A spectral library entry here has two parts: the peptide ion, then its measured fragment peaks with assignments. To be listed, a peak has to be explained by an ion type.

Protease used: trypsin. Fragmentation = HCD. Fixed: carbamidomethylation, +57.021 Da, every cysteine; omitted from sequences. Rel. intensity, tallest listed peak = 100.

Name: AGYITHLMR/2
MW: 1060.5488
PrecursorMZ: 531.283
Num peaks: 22
74.061 8 T immonium
86.097 96 L/I immonium
101.071 5 a2
104.053 6 M immonium
110.072 26 H immonium
129.066 8 b2
136.076 100 Y immonium
175.119 18 y1
187.144 16 int(IT-CO)
215.138 13 int(IT)
239.113 6 int(TH)
251.152 6 int(HL)
278.655 11 y4^2
292.129 17 b3
306.159 9 y2
329.179 6 y5^2
385.720 6 y6^2
419.245 12 y3
495.762 5 y8^2
556.304 19 y4
657.350 47 y5
770.433 17 y6
Match confidence: 99%